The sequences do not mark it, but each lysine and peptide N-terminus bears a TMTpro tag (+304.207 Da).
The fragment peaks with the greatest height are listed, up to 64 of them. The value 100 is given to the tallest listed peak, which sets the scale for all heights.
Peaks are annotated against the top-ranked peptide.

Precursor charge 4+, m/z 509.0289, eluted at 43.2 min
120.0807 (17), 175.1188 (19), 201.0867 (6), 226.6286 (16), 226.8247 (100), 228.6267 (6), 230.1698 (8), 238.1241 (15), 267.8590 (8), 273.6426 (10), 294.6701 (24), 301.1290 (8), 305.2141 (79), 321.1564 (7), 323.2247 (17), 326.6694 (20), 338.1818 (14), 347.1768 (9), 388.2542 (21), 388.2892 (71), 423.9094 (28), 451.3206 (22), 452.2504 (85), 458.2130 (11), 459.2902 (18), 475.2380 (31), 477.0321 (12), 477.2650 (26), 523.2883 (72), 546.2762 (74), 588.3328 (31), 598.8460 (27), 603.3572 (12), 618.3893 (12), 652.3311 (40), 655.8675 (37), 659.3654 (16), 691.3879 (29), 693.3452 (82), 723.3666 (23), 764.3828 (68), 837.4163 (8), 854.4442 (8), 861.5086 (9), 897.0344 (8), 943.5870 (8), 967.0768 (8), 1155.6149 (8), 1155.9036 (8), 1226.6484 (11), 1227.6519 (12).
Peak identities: 452.25 = b1, 693.35 = y5, 305.21 = cleaved tag, 546.28 = y4, 523.29 = b2, 764.38 = y6, 652.33 = b3, 655.87 = y8++, 588.33 = b3-CH4SO, 475.24 = y3, 691.39 = y9++, 598.85 = y7++, 723.37 = b4, 175.12 = y1, 459.29 = b2-CH4SO, 120.08 = imm. F, 659.37 = b4-CH4SO, 238.12 = y3++, 338.18 = y2, 618.39 = int. ANK, 458.21 = y3-NH3, 273.64 = y4++, 347.18 = y5++, 837.42 = b5, 301.13 = int. HY, 321.16 = y2-NH3, 201.09 = int. AE
Proposed peptide: M(ox)AEANKAFAHYR
Posterior probability: 99%
Other possibilities: none found
Mods: oxidation on M1 | Monoisotopic mass: 2032.0810 Da | Mass error: +2.7 ppm | Share of listed intensity explained: 64% | Bonds covered: 11 of 11 | Observed mass: 2032.086 Da | Stretches of unproven order: none

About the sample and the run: The digestion used trypsin. Measurements were performed with Orbitrap Fusion Lumos as the instrument.